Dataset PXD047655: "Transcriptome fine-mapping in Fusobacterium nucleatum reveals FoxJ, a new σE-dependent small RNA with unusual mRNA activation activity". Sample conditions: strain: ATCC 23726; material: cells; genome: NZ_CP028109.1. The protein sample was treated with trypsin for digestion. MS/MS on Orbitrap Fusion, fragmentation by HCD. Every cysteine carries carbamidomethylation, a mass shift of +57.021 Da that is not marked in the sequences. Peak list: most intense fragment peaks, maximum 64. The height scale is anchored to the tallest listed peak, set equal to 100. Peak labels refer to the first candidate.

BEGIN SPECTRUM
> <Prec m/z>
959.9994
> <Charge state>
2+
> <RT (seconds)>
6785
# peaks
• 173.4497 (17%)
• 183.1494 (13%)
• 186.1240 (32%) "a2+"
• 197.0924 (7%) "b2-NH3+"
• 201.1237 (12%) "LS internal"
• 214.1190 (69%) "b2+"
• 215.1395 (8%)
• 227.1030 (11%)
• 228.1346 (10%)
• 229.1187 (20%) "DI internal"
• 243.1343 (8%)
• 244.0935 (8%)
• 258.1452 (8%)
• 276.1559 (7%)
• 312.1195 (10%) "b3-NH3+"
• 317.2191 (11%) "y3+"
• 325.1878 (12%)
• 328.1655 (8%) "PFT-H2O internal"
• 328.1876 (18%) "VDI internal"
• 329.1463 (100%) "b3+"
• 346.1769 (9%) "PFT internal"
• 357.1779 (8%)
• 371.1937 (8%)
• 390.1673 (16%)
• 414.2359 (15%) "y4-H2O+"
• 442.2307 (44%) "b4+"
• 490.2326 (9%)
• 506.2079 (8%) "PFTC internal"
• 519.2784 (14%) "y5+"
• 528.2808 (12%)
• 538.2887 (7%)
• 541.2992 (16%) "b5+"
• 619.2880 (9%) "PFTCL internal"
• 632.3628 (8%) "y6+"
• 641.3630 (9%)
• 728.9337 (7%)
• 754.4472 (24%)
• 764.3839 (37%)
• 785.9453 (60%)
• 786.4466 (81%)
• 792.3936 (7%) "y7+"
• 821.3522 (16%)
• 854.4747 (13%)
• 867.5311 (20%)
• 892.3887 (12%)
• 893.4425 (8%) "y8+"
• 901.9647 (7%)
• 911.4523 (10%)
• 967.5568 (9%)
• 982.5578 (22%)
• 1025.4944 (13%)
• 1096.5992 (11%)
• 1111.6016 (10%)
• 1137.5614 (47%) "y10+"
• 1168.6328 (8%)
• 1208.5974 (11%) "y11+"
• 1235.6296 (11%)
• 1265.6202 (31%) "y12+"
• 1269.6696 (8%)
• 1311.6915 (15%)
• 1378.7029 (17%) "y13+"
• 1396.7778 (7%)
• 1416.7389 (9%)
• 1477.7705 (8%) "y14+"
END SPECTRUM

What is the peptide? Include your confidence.
NVDIVIGAPFTCLSDAVK
Match probability: 99%

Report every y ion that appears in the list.
y3, y5, y6, y7, y8, y10, y11, y12, y13 and y14.

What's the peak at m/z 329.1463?
m/z 329.1463 = b3+; the first 3 residues (NVD), charge 1+.